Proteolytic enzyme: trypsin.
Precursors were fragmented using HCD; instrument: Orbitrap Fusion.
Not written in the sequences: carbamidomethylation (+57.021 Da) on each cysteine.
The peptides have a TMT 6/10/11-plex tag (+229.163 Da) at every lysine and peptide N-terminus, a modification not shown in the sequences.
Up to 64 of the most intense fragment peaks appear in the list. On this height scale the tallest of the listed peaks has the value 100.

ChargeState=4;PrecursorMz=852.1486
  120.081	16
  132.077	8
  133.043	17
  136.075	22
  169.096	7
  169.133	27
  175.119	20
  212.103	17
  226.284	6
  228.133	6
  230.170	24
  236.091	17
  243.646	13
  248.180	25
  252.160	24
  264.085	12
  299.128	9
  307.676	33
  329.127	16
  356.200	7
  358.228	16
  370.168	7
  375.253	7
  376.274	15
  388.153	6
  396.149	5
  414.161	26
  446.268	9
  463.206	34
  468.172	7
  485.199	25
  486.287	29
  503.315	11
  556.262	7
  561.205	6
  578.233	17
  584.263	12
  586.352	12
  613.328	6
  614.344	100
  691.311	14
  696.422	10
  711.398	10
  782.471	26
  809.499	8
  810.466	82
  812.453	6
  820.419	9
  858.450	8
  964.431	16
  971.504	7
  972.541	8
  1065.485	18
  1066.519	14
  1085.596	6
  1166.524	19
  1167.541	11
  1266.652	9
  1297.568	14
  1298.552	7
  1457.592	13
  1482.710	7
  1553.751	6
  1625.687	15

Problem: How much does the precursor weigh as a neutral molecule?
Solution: 3404.565 Da, which is the difference m/z − 1.00728 multiplied by 4.

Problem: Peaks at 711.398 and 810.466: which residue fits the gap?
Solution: gap=99.068; residue=valine (V); residue mass=99.068

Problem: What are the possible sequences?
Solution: QQQPVPNSDAVLNCPACMTTLCLDCQR
Assignment confidence: 99%

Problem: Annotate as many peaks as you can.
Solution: 133.043 (imm. C(cam)); 169.096 (PA internal); 175.119 (y1); 212.103 (PN internal); 228.133 (LN internal); 230.170 (whole tag); 329.127 (CPA internal); 358.228 (b1); 414.161 (PNSD internal); 463.206 (y3); 485.199 (PNSDA internal); 486.287 (b2); 561.205 (y4-NH3); 578.233 (y4); 584.263 (PNSDAV internal); 586.352 (a3); 614.344 (b3); 691.311 (y5); 711.398 (b4); 782.471 (a5); 810.466 (b5); 964.431 (y7); 1065.485 (y8); 1166.524 (y9); 1297.568 (y10); 1298.552 (y22++); 1457.592 (y11); 1625.687 (y13)

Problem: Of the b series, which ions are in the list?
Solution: b1, b2, b3, b4 and b5.

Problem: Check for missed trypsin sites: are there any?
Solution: No.